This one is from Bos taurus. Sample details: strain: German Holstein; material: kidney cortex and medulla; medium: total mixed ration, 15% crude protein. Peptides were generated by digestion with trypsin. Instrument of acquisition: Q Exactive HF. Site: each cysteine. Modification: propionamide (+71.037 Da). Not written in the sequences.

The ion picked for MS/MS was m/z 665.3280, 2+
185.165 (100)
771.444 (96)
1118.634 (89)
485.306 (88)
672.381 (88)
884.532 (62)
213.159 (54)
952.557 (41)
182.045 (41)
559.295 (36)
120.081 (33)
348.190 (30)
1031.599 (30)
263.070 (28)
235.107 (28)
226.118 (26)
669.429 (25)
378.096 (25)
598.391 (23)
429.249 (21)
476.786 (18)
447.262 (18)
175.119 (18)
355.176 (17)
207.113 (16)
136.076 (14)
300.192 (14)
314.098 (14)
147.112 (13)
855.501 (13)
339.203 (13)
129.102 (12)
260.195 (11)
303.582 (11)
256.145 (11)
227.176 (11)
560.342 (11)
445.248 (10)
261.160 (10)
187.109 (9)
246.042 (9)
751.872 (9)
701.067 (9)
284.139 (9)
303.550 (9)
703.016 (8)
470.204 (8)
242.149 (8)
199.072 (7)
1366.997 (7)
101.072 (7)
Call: DM[Oxidation]DPWALPQLK
Conf.: very high, 99%
Modified residues: oxidation on M2 | Mass error: -1.5 ppm | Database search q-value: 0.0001
Peak labels:
imm. Q 101.07
y1-H2O+ 129.10
y1+ 147.11
b2-CH4SO+ 199.07
y2+ 260.20
b2+ 263.07
b3-CH4SO+ 314.10
int(LPQ) 339.20
int(PWA) 355.18
b3+ 378.10
int(DPWA) 470.20
y8++ 476.79
y4+ 485.31
y5+ 598.39
y6+ 669.43
y7+ 855.50
y8+ 952.56
Likely also present: LVSFLVINNVGR, charge 2, m/z 665.89; its peaks: y1+ 175.12, b2+ 213.16, b3+ 300.19, y4+ 445.25, b4+ 447.26, y5+ 559.30, b5+ 560.34, y6+ 672.38, y7+ 771.44, y8+ 884.53, y9+ 1031.60, y10+ 1118.63